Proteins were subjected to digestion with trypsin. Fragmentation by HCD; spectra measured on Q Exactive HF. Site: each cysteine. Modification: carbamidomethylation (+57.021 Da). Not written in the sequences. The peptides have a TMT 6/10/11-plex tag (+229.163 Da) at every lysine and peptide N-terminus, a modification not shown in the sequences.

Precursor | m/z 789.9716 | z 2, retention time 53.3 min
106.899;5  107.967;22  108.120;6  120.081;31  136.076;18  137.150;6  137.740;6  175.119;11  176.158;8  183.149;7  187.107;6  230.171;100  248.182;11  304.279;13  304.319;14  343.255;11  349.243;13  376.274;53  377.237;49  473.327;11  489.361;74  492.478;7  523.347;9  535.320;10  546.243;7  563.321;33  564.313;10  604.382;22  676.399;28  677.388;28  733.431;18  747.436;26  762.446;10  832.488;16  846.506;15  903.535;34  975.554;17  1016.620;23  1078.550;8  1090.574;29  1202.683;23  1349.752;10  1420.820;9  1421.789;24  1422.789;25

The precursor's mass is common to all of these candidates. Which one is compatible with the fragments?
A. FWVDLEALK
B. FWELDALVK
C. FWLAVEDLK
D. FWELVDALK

C: FWLAVEDLK.

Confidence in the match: very high
Peak labels: 120.081 [F immonium]; 230.171 [cleaved tag]; 349.243 [a1]; 376.274 [y1]; 377.237 [b1]; 489.361 [y2]; 535.320 [a2]; 563.321 [b2]; 604.382 [y3]; 676.399 [b3]; 733.431 [y4]; 747.436 [b4]; 832.488 [y5]; 846.506 [b5]; 903.535 [y6]; 975.554 [b6]; 1016.620 [y7]; 1090.574 [b7]; 1202.683 [y8]